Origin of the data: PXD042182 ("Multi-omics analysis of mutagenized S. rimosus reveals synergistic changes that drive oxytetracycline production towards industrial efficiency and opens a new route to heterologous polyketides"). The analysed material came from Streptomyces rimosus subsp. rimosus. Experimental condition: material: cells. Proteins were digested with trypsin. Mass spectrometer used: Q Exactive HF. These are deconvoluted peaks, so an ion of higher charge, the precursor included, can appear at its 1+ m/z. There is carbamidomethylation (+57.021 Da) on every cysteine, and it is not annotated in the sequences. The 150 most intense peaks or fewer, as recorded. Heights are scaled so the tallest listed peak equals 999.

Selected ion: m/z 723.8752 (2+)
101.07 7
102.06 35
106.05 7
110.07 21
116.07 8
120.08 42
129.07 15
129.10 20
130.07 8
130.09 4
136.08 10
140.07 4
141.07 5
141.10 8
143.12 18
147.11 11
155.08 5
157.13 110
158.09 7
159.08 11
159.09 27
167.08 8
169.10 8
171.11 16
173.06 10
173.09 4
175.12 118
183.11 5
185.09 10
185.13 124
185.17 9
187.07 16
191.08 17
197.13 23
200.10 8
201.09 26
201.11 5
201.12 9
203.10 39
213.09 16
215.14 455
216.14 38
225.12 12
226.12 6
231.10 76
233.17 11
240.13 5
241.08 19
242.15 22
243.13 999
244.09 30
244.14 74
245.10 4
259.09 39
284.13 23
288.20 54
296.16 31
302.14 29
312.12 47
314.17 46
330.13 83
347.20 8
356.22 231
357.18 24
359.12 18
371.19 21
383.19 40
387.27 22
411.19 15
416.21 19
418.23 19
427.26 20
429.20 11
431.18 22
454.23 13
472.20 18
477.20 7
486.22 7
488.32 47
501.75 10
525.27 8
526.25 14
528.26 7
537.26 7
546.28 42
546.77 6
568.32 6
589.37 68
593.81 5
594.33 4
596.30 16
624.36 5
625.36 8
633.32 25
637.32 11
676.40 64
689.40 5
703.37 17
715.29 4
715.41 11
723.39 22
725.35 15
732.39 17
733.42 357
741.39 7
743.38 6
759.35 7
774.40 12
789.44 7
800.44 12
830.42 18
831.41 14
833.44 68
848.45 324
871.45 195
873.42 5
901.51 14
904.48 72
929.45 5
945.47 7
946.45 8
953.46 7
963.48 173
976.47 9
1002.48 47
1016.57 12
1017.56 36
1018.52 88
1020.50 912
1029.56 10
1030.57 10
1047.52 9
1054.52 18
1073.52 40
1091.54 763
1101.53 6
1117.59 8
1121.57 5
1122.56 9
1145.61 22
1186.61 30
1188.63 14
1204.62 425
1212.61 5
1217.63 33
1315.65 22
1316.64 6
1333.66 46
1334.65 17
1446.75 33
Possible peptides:
- IELAGDDGSTTVLR | 99%
Modified residues: none | Theoretical neutral mass: 1445.7362 Da | Mass error: -0.2 ppm | Intensity explained: 77% | Species: Streptomyces rimosus
Assigned peaks: 175.12 (y1), 288.20 (y2), 387.27 (y3), 488.32 (y4), 589.37 (y5), 676.40 (y6), 733.42 (y7), 848.45 (y8), 963.48 (y9), 1020.50 (y10), 1091.54 (y11), 546.28 (y11^2), 1204.62 (y12), 1333.66 (y13), 243.13 (b2), 356.22 (b3), 427.26 (b4), 158.09 (y1-NH3), 715.41 (y7-H2O), 416.21 (y8-NH3^2), 945.47 (y9-H2O), 946.45 (y9-NH3), 1002.48 (y10-H2O), 501.75 (y10-H2O^2), 1073.52 (y11-H2O), 537.26 (y11-H2O^2), 1186.61 (y12-H2O), 593.81 (y12-H2O^2), 1315.65 (y13-H2O), 225.12 (b2-H2O), 215.14 (a2), 1446.75 (precursor), 101.07 (internal AG-CO), 129.07 (internal AG), 157.13 (internal LA-CO), 173.06 (internal GD), 183.11 (internal TV-H2O), 185.09 (internal TT-H2O), 185.13 (internal LA), 201.12 (internal TV), 203.10 (internal TT), 242.15 (internal LAG), 244.09 (internal AGD), 296.16 (internal ELA-H2O), 314.17 (internal ELA), 357.18 (internal LAGD), 359.12 (internal AGDD), 371.19 (internal ELAG), 102.06 (Imm-E), 216.14 (a2 M+1), 244.14 (b2 M+1), 245.10 (internal AGD M+1), 546.77 (y11^2 M+1)